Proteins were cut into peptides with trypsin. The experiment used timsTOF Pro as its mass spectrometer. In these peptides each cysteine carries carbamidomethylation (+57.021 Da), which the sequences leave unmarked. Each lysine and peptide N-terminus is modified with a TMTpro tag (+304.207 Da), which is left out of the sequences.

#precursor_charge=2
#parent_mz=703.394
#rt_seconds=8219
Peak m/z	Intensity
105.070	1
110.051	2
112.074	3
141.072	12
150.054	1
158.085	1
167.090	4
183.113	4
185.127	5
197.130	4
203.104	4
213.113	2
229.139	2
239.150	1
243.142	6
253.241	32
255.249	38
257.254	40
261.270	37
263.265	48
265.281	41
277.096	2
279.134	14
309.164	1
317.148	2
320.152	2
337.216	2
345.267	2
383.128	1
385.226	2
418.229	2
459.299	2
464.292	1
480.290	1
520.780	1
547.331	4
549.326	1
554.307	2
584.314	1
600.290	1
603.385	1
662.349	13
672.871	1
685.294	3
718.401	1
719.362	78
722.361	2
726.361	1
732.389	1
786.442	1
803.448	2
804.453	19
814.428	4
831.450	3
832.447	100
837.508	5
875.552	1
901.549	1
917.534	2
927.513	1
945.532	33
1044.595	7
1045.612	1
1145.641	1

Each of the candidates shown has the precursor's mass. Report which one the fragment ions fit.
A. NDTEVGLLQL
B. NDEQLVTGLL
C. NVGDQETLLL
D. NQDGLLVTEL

D fits best. Tally of matched b and y ions: 0 for A, 0 for B, 1 for C and 6 for D.

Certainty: 95%
Peak annotations:
662.349 → b3
719.362 → b4
832.447 → b5
945.532 → b6
1044.595 → b7
1145.641 → b8
814.428 → b5-18
927.513 → b6-18
804.453 → a5
917.534 → a6